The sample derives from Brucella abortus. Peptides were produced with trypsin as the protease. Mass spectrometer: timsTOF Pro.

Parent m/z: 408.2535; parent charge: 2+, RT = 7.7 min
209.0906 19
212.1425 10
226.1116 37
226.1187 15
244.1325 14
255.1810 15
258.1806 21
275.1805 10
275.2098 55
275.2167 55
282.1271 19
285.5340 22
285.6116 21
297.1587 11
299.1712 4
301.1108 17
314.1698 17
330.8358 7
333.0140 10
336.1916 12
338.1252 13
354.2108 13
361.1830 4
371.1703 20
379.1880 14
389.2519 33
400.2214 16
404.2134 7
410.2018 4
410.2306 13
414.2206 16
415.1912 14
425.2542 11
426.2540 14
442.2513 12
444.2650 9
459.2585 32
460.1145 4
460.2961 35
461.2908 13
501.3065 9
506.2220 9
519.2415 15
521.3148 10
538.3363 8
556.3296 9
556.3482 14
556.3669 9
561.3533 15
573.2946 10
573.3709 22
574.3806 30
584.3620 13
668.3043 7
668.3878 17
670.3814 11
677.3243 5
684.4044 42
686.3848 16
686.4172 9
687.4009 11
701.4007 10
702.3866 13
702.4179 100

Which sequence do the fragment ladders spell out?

The uncharged mass of the precursor at m/z 408.2535 (2+) is 814.492 Da.

y ions, from the C-terminus, starting at water plus a proton (19.018):
y2 275.2098: +256.1920 = a mass that would fit K + K
y3 389.2519: +114.0421 = N
y4 460.2961: +71.0442 = A
y5 573.3709: +113.0748 = L/I
y6 702.4179: +129.0470 = E
The whole peptide (MH+) lies 113.08 above the last y ion, matching L/I

These steps get as far as LELAN[256.1920 Da], leaving the gaps open. Any L could be I.

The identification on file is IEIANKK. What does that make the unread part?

256.1920 = KK (calculated 256.190)
Peptide mass: 814.491 Da (calculated).

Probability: 0.95
Labelled peaks:
mz,ion
275.2098,y2+
389.2519,y3+
460.2961,y4+
573.3709,y5+
702.4179,y6+
258.1806,y2-NH3+
556.3482,y5-NH3+
684.4044,y6-H2O+
299.1712,int IAN
314.1698,int EIA